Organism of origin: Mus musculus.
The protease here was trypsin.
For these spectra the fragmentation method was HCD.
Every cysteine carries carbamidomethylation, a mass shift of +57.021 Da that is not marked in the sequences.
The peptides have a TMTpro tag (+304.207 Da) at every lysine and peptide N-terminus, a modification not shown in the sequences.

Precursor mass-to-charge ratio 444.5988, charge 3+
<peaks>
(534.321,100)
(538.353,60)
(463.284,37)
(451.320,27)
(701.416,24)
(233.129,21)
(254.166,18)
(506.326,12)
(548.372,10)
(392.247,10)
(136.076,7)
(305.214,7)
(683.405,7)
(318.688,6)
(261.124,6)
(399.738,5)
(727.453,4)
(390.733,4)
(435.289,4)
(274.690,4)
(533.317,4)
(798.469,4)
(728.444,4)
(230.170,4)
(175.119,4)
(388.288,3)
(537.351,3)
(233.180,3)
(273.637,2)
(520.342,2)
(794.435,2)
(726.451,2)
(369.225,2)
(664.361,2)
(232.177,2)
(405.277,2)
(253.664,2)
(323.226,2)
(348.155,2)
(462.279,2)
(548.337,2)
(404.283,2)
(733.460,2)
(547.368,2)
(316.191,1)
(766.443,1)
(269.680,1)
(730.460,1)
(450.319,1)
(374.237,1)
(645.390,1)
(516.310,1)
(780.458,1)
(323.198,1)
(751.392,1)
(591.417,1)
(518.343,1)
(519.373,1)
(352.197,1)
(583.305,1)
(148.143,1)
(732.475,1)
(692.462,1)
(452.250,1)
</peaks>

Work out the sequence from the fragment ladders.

Precursor record: m/z 444.5988 | charge 3+ | neutral mass 1330.775 Da.

We read the y series from the C-terminus, starting from water plus a proton (19.018):
y1 451.320: +432.302 = K(+304.21)
y2 538.353: +87.033 = S
y3 701.416: +163.063 = Y
y4 798.469: +97.053 = P
Subtracting the last y ion from MH+: 533.31 = a gap, perhaps Q + T, after taking off the terminal +304.21

Reading from the N-terminal end, the b series starts at a proton (1.007):
b1 392.247: +391.240 = S with the terminal +304.21
b2 463.284: +71.037 = A
b3 534.321: +71.037 = A
b5 794.435: +260.114 = a gap, perhaps L/I + M(+15.99), or P + Y
Mass difference, last b ion to MH+ minus H2O: 519.34 = a gap, perhaps K(+304.21) + S

We match the spectrum to SAAPYSK, calculated mass 1330.774 Da.

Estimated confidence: confident, 99%
Labelled peaks:
* 534.32 = b3
* 538.35 = y2
* 463.28 = b2
* 451.32 = y1
* 701.42 = y3
* 233.13 = int(PY-CO)
* 506.33 = a3
* 392.25 = b1
* 136.08 = imm. Y
* 305.21 = whole tag
* 683.41 = y3-H2O
* 261.12 = int(PY)
* 399.74 = y4(2+)
* 390.73 = y4-H2O(2+)
* 435.29 = a2
* 798.47 = y4
* 520.34 = y2-H2O
* 794.44 = b5
* 348.16 = int(PYS)
* 766.44 = a5
* 269.68 = y2(2+)
* 516.31 = b3-H2O
* 780.46 = y4-H2O